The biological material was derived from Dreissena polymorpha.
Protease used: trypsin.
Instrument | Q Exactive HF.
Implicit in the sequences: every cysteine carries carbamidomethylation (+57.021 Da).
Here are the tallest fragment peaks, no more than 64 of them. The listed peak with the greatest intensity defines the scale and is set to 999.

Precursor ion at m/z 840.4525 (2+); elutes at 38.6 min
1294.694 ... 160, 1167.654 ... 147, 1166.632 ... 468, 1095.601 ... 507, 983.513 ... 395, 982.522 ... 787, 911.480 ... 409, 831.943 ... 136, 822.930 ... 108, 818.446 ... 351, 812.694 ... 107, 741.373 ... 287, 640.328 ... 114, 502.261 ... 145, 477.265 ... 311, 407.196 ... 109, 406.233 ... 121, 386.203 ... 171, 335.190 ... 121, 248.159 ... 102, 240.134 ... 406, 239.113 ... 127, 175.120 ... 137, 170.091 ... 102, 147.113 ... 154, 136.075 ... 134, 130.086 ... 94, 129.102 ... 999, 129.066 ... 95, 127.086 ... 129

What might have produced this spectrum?
EKQQAIAGITYAASTK (very high)

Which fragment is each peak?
{"internal AG": 129.066, "y1-H2O": 129.102, "y1-NH3": 130.086, "Imm-Y": 136.075, "y1": 147.113, "b2-H2O": 240.134, "y2": 248.159, "y3": 335.190, "b3": 386.203, "y4": 406.233, "y5": 477.265, "y6": 640.328, "y7": 741.373, "p-NH3 2+": 831.943, "y9": 911.480, "y10": 982.522, "y11": 1095.601, "y12": 1166.632, "y13": 1294.694}

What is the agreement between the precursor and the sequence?
The calculated m/z is 840.4518, so the error is +0.9 ppm.

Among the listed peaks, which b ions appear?
b3.